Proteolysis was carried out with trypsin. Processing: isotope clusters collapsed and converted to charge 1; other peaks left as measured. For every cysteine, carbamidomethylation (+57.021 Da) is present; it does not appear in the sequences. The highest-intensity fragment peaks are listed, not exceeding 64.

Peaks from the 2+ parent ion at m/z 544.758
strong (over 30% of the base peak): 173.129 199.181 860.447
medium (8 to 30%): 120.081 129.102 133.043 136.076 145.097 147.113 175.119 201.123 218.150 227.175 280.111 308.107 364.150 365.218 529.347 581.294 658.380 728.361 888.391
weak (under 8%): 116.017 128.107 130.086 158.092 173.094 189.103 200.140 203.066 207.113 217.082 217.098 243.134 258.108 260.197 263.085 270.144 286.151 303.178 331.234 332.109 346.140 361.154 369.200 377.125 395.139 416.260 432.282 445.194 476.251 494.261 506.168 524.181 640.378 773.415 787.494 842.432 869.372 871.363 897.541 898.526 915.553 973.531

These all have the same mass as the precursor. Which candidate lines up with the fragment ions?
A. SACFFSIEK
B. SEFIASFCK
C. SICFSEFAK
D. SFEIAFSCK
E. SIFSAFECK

SICFSEFAK, candidate C.

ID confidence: very high, 99%
Labelled peaks: y1 +K 147.113 | y2 +A 218.150 | y3 +F 365.218 | y4 +E 494.261 | y5 +S 581.294 | y6 +F 728.361 | y7 +C 888.391 | b2 +SI 201.123 | b3 +C 361.154 | b7 871.363 | y1-H2O 129.102 | y1-NH3 130.086 | y2-H2O 200.140 | y4-H2O 476.251 | a2 173.129 | int FSE-H2O 346.140 | int FSE 364.150 | int CFS-H2O 377.125 | int CFS 395.139 | int CFSE 524.181 | F immonium 120.081 | C(cam) immonium 133.043